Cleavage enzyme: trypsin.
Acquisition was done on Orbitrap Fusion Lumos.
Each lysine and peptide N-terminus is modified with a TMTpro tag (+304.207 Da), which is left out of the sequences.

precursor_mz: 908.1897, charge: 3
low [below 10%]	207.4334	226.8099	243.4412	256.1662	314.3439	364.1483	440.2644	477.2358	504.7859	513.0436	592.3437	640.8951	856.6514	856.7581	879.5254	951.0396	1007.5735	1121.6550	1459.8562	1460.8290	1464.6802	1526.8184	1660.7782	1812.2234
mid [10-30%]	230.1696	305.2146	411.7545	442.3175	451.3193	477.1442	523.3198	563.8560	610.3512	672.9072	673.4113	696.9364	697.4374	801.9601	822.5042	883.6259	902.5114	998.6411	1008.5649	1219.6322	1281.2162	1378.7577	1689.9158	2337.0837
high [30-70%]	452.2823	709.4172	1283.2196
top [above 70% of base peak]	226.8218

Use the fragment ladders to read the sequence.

Taking the precursor at m/z 908.1897 with its charge of 3+, we get a neutral mass of 2721.547 Da.

y series (read from the C-terminus; start 19.018, water plus a proton):
y1 451.3193: +432.3015 = K(+304.21)
y2 883.6259: +432.3066 = K(+304.21)
y3 998.6411: +115.0152 = D
What is left from the last y ion to MH+: 1723.91 = unidentified residues

The b-ion series, read from the N-terminus, with a start of 1.007 (one proton):
b1 452.2823: +451.2750 = F with the terminal +304.21
b2 523.3198: +71.0375 = A
b3 610.3512: +87.0314 = S
b4 709.4172: +99.0660 = V
b5 822.5042: +113.0870 = L/I
b6 879.5254: +57.0212 = G
b7 1008.5649: +129.0395 = E
b8 1121.6550: +113.0901 = L/I
b 1378.7577: +257.1027 = a gap that fits A + W, or E + Q (order open)

The complement of y 998.6411 lies 346.16 from b 1378.7577: unidentified residues

Together the steps give FASVLGEL[gap 257.1027][gap 346.16]DKK, with each open stretch written as its mass. Leu and Ile weigh the same, so both are written L.

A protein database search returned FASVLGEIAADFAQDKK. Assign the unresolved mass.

AAD accounts for the 257.1027 gap (calc. 257.101).
FAQ accounts for the 346.16 gap (calc. 346.164).
Calculated mass 2721.552 Da; observed 2721.547 Da.

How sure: 99%
Interpreted peaks:
internal IAA: 256.1662
intact tag: 305.2146
y_2^2+: 442.3175
y_1: 451.3193
b_1: 452.2823
b_2: 523.3198
y_4^2+: 563.8560
b_3-H2O: 592.3437
b_3: 610.3512
y_6^2+: 672.9072
b_4: 709.4172
b_5: 822.5042
b_6: 879.5254
y_2: 883.6259
p-NH3^3+: 902.5114
y_12^2+: 951.0396
y_3: 998.6411
y_13^2+: 1007.5735
b_7: 1008.5649
b_8: 1121.6550
b_11: 1378.7577
y_7: 1459.8562